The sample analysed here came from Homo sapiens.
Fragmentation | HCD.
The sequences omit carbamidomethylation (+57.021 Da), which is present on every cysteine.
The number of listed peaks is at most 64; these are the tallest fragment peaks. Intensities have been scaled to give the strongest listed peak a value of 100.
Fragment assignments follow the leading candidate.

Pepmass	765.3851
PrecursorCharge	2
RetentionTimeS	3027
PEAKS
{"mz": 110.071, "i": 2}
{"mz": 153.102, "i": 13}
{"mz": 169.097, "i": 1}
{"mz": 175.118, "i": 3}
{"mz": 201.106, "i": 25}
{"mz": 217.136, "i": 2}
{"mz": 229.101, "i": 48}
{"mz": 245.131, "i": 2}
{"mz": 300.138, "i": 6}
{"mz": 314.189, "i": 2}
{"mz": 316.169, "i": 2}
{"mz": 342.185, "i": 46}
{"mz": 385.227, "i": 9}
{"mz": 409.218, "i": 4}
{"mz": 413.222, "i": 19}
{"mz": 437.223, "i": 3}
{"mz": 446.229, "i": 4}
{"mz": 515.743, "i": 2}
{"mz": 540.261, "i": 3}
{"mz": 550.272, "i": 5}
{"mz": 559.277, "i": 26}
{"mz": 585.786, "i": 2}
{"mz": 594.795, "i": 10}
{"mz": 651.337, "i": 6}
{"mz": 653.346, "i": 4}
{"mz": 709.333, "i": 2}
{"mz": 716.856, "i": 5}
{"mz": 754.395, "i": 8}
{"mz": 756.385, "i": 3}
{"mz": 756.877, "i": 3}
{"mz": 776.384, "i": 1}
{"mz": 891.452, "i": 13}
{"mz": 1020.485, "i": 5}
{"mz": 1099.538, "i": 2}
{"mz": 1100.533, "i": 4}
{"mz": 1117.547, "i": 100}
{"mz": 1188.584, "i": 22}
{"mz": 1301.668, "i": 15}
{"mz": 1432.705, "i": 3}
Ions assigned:
ion	m/z
immonium H	110.071
internal AP	169.097
y1	175.118
a2	201.106
internal ML-CO	217.136
b2	229.101
internal ML	245.131
a3	314.189
internal MLA	316.169
b3	342.185
a4	385.227
y3	409.218
b4	413.222
y7-H2O++	437.223
y7++	446.229
y4	540.261
y9-H2O++	550.272
y9++	559.277
y10-H2O++	585.786
y10++	594.795
y11++	651.337
y5	653.346
internal PEHTLM	709.333
y12++	716.856
y6	754.395
precursor-H2O++	756.385
precursor-NH3++	756.877
b7	776.384
y7	891.452
y8	1020.485
y9-H2O	1099.538
y9	1117.547
y10	1188.584
y11	1301.668
y12	1432.705
Best match: PMLAPEHTLMSFR (0.99)
Chemical formula: C68H108N18O18S2; Backbone bonds with an ion: 11 of 12; Source protein: Glycerophosphodiester phosphodiesterase domain-containing protein 5 (GDPD5, Q8WTR4); Residues: 237-249; Protein's organism: Homo sapiens; Neutral mass: 1528.756 Da